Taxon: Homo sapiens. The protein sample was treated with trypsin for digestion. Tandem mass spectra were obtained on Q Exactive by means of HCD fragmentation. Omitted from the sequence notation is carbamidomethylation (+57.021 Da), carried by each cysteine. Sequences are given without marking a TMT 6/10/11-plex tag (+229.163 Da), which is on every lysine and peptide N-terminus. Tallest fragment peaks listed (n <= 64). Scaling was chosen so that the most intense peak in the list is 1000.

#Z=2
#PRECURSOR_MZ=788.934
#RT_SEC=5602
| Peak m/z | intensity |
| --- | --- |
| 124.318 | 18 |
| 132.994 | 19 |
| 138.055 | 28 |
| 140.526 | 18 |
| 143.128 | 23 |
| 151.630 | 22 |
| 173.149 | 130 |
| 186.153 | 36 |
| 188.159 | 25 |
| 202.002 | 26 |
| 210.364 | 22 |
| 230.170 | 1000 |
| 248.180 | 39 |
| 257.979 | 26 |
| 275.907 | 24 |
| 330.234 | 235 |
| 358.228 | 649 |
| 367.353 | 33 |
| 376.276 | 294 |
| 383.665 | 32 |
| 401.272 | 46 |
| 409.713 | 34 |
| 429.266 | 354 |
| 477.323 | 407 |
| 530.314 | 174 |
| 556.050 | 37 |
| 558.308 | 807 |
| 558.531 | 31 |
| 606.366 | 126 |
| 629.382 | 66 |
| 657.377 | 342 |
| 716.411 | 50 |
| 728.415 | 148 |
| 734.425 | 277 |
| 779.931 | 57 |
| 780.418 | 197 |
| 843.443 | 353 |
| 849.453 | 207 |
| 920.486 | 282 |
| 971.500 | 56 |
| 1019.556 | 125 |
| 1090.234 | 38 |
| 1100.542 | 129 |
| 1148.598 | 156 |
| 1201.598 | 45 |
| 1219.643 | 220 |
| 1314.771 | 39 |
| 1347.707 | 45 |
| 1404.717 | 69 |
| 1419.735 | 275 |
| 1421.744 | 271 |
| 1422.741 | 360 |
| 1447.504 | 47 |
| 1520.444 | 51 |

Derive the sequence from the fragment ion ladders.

The precursor has m/z 788.934 and charge 2+, which gives a neutral mass of 1575.853 Da.

y series from the C-terminal end, starting value H2O + H+ (19.018):
y1 376.276: +357.258 = K(+229.16)
y2 477.323: +101.047 = T
y3 606.366: +129.043 = E
y4 734.425: +128.059 = Q
y5 849.453: +115.028 = tentatively D
y6 920.486: +71.033 = A
y7 1019.556: +99.070 = V
y8 1148.598: +129.042 = E
y9 1219.643: +71.045 = A
Last y ion to MH+: 357.22 = Q with the terminal +229.16

From the N-terminus, the b series, with one proton (1.007) as its origin:
b1 358.228: +357.221 = Q with the terminal +229.16
b2 429.266: +71.038 = A
b3 558.308: +129.042 = E
b4 657.377: +99.069 = V
b5 728.415: +71.038 = A
b6 843.443: +115.028 = tentatively D
b7 971.500: +128.057 = Q
b8 1100.542: +129.042 = E
b9 1201.598: +101.056 = T
Between the last b ion and the whole peptide (MH+ - H2O): 357.25 = K(+229.16)

What the steps support is QAEVA<115.028>QETK; they leave the rest open.

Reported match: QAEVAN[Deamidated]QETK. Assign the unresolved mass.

Gap 115.028 -> N[Deamidated] (115.027)
Its calculated mass is 1575.851 Da, and the precursor gives 1575.853.

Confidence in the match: confident, 99%
Annotated peaks:
ion	m/z
tag ion	230.17
a1	330.23
b1	358.23
y1	376.28
a2	401.27
b2	429.27
y2	477.32
a3	530.31
b3	558.31
y3	606.37
a4	629.38
b4	657.38
y4-H2O	716.41
b5	728.42
y4	734.43
prec-H2O(2+)	779.93
prec-NH3(2+)	780.42
b6	843.44
y5	849.45
y6	920.49
b7	971.50
y7	1019.56
b8	1100.54
y8	1148.60
b9	1201.60
y9	1219.64